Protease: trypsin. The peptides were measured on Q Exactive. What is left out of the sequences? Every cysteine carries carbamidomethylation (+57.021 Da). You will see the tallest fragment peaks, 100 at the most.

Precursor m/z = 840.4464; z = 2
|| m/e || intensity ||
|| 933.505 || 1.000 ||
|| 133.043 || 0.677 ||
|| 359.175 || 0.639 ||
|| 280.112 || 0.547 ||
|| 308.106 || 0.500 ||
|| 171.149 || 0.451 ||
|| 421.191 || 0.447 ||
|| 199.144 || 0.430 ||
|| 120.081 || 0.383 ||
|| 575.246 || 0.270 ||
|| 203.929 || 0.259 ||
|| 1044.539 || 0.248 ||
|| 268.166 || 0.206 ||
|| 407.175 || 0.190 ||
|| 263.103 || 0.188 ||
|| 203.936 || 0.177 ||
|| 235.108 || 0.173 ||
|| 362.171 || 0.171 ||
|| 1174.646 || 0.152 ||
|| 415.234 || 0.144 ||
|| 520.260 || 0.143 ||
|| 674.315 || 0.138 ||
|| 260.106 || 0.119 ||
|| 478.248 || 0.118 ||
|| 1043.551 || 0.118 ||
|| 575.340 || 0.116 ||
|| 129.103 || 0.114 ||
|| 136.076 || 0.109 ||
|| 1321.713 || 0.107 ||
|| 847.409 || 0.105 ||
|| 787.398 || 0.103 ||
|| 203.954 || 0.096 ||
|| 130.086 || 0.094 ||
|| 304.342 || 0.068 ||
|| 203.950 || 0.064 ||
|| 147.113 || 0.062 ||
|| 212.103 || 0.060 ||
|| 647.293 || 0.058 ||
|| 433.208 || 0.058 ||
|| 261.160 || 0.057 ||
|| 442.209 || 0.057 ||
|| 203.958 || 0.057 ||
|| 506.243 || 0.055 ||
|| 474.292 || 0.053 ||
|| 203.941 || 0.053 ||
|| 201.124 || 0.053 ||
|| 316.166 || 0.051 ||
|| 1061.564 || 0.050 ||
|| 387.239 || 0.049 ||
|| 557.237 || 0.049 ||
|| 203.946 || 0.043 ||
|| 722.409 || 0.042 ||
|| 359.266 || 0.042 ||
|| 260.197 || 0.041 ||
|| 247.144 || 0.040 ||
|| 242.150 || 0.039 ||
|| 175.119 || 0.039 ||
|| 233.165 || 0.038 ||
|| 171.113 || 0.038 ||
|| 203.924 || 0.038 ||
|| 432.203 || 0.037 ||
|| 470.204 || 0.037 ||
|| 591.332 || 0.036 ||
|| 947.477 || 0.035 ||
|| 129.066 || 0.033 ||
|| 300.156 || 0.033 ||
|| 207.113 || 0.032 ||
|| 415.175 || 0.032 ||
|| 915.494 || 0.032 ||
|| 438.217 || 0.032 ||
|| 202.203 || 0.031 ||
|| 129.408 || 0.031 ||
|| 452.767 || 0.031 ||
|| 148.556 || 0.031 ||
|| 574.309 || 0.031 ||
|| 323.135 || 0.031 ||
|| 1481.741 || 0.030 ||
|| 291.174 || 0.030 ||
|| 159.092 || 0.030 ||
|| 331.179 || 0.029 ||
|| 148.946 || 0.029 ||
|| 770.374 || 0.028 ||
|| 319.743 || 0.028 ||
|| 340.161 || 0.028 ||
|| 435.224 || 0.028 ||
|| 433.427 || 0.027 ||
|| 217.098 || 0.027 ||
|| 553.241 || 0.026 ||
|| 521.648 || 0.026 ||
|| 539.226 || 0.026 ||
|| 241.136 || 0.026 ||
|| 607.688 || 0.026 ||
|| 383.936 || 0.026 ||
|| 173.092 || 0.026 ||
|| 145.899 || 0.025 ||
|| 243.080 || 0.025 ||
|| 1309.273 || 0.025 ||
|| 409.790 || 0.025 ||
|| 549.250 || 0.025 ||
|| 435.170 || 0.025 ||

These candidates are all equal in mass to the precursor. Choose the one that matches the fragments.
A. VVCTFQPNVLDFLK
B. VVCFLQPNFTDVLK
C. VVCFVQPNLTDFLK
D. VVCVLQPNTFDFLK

B fits best. Matched b and y ions by option: 6 for A, 14 for B, 8 for C and 6 for D.

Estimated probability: 99%
Peak identities: 147.113: y(1), 260.197: y(2), 359.266: y(3), 474.292: y(4), 575.340: y(5), 722.409: y(6), 933.505: y(8), 1061.564: y(9), 1174.646: y(10), 1321.713: y(11), 1481.741: y(12), 199.144: b(2), 359.175: b(3), 506.243: b(4), 129.103: y(1)-18, 130.086: y(1)-17, 915.494: y(8)-18, 1043.551: y(9)-18, 1044.539: y(9)-17, 171.149: a(2), 331.179: a(3), 478.248: a(4), 340.161: QPN internal, 407.175: VCF internal, 421.191: CFL internal, 520.260: VCFL internal, 549.250: CFLQ internal, 575.246: PNFTD internal, 674.315: PNFTDV internal, 120.081: imm. F, 133.043: imm. C(cam)